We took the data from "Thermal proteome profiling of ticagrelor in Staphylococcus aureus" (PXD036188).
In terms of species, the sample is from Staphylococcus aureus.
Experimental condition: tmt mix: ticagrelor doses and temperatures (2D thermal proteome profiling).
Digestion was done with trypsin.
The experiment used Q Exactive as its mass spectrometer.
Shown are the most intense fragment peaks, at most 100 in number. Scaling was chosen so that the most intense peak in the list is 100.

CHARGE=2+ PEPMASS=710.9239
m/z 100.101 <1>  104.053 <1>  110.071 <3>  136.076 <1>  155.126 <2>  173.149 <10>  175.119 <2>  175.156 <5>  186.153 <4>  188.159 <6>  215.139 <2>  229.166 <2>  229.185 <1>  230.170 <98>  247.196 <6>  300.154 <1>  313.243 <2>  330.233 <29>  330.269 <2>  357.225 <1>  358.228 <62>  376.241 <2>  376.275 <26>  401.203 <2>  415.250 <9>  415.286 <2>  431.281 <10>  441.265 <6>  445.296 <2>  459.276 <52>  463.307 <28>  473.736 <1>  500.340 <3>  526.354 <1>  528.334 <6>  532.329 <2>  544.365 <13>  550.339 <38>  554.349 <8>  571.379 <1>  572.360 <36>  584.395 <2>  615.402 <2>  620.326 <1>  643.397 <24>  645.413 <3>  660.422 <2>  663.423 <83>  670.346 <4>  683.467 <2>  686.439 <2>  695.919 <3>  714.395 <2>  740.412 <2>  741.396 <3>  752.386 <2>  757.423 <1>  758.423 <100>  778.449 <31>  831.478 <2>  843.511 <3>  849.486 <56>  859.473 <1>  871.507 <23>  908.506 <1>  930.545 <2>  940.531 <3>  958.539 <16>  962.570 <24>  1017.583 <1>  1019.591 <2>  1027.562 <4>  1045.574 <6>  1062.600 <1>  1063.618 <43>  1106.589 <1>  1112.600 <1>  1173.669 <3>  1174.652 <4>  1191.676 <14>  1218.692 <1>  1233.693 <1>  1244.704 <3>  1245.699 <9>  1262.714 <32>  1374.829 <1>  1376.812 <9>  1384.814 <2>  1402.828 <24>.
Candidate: (tmt)-QTIADLSSK(tmt)
Posterior probability: 99%
Other possibilities: none close
Chemical formula: C56[13C]8H111N13[15N]2O20 | Monoisotopic mass: 1419.8339 Da | Precursor error: -0.5 ppm | Matched intensity: 80% | Bonds covered: 8 of 8 | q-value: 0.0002 | Observed mass: 1419.833 Da | Stretches of unproven order: none
Fragment ions: 376.275 = y1, 463.307 = y2, 550.339 = y3, 663.423 = y4, 778.449 = y5, 849.486 = y6, 962.570 = y7, 1063.618 = y8, 358.228 = b1, 459.276 = b2, 572.360 = b3, 643.397 = b4, 758.423 = b5, 871.507 = b6, 958.539 = b7, 1045.574 = b8, 445.296 = y2-H2O, 532.329 = y3-H2O, 645.413 = y4-H2O, 831.478 = y6-H2O, 441.265 = b2-H2O, 554.349 = b3-H2O, 740.412 = b5-H2O, 741.396 = b5-NH3, 940.531 = b7-H2O, 1027.562 = b8-H2O, 330.233 = a1, 431.281 = a2, 544.365 = a3, 615.402 = a4, 843.511 = a6, 930.545 = a7, 1017.583 = a8, 215.139 = internal-TI, 300.154 = internal-IAD, 401.203 = internal-TIAD, 230.170 = cleaved tag